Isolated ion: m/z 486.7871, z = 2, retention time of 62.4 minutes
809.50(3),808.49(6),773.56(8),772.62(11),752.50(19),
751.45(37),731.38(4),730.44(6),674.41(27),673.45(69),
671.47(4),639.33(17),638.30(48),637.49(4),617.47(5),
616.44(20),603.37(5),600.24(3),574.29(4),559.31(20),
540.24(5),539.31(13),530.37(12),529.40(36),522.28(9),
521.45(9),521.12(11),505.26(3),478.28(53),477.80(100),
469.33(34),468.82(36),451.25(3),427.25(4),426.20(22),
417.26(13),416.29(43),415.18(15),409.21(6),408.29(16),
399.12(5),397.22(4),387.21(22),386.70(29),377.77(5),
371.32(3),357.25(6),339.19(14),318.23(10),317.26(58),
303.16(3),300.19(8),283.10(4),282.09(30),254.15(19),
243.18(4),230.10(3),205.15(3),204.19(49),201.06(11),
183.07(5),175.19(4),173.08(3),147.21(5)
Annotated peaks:
147.21,y1
204.19,y2
317.26,y3
416.29,y4
529.40,y5
616.44,y6
673.45,y7
772.62,y8
386.70,y8++
201.06,b2
357.25,b4
183.07,b2-H2O
282.09,b3-H2O
339.19,b4-H2O
426.20,b5-H2O
539.31,b6-H2O
751.45,b8-H2O
808.49,b9-H2O
173.08,a2
477.80,prec-H2O++
417.26,y4 M+1
427.25,b5-H2O M+1
530.37,y5 M+1
540.24,b6-H2O M+1
617.47,y6 M+1
674.41,y7 M+1
752.50,b8-H2O M+1
809.50,b9-H2O M+1
Possible peptides:
- EAVGSIVLGK (confidence 0.99)
Mods: none
Chemical formula: C43H77N11O14
Monoisotopic mass: 971.5651 Da
Intensity explained: 61%

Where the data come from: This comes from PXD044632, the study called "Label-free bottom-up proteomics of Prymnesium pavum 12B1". The sample was obtained from Prymnesium parvum. The protease used was trypsin. Run on Orbitrap Fusion, fragmented with CID. MS2 resolution: low (0.5 m/z tolerance).